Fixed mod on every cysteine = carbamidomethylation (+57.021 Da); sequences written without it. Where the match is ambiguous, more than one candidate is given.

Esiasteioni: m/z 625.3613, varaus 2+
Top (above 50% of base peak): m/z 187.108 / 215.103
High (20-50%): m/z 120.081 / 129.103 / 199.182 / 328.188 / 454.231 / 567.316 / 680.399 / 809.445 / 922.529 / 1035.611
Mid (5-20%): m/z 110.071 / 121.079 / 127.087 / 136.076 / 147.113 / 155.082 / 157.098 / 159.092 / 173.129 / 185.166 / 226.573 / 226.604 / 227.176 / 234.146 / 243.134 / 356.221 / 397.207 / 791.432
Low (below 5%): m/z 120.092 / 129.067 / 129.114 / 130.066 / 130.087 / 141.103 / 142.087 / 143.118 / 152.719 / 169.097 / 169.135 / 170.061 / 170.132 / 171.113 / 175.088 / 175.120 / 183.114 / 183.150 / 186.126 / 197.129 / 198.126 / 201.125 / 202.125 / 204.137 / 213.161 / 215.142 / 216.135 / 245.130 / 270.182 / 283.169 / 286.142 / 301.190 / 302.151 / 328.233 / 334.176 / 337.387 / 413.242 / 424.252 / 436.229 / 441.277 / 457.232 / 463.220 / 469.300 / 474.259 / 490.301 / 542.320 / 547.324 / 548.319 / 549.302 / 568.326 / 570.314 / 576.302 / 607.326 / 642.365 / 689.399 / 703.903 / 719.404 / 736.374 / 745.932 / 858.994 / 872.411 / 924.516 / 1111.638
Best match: DVLLEILGYSK (99%)
PTMs: none | Elemental formula: C58H96N12O18 | Calculated monoisotopic mass: 1248.6966 Da | Matched intensity: 72% | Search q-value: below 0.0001 | Measured neutral mass: 1248.708 Da | Order not fixed by the main ion series: D1-V2
Peak labels:
129.10 → y1-H2O
130.09 → y1-NH3
136.08 → imm(Y)
143.12 → internal-LG-CO
147.11 → y1
171.11 → internal-LG
185.17 → internal-VL-CO
187.11 → a2
199.18 → internal-LL-CO
213.16 → internal-VL
215.10 → b2
215.14 → internal-LE-CO
216.14 → y2-H2O
227.18 → internal-LL
234.15 → y2
243.13 → internal-LE
328.19 → b3
334.18 → internal-LGY
356.22 → internal-LLE
397.21 → y3
413.24 → internal-EILG
441.28 → b4
454.23 → y4
542.32 → a5
549.30 → y5-H2O
567.32 → y5
570.31 → b5
680.40 → y6
791.43 → y7-H2O
809.45 → y7
922.53 → y8
1035.61 → y9

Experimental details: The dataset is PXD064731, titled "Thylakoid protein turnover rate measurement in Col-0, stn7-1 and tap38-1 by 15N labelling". Sample organism: Arabidopsis thaliana. Sample details: strain: Col-0; genotype: wild type; treatment: 15N metabolic labelling. Digestion: trypsin. Which instrument and fragmentation? Orbitrap Exploris 240 and HCD.